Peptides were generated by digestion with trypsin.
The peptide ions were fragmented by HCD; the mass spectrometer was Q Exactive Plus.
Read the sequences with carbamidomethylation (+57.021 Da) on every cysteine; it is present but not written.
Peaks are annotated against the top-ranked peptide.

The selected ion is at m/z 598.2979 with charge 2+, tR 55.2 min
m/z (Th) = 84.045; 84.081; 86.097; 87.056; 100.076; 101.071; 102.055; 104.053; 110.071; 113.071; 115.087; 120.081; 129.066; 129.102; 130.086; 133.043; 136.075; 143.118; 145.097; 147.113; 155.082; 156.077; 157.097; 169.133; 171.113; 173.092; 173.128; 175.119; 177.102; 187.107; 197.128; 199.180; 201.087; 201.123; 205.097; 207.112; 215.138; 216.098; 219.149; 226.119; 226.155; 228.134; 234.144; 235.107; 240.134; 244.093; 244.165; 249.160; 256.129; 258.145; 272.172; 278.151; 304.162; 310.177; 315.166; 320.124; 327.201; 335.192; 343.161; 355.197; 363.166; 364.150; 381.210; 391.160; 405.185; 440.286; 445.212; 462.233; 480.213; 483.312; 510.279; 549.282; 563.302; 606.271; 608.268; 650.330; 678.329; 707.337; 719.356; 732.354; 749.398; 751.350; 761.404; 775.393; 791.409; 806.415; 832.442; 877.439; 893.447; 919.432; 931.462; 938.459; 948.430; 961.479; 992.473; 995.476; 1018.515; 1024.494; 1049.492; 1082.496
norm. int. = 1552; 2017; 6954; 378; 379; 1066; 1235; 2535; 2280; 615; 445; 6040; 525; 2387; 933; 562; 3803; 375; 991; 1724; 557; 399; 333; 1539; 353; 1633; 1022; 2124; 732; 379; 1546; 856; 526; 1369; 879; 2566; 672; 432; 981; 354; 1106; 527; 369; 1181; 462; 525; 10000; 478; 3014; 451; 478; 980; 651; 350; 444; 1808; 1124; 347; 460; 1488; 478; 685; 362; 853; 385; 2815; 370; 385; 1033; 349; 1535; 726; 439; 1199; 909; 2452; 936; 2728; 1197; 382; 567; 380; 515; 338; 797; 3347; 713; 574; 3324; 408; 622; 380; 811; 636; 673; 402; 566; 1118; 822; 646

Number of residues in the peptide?
11 residues long.

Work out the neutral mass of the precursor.
A neutral mass of 1194.581 Da follows from (m/z − 1.00728) × 2.

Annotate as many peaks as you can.
84.081 (imm K-17); 86.097 (imm L/I); 104.053 (imm M); 129.102 (y1-18); 130.086 (y1-17); 147.113 (y1); 173.128 (a2); 201.123 (b2); 234.144 (y2); 240.134 (b3-18); 258.145 (b3); 335.192 (y3); 405.185 (b4); 563.302 (y5); 678.329 (y6); 791.409 (y7); 938.459 (y8); 995.476 (y9); 1049.492 (b10); 1082.496 (y10)

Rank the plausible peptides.
ISGM[Oxidation]IDLDTSK (high, 99%)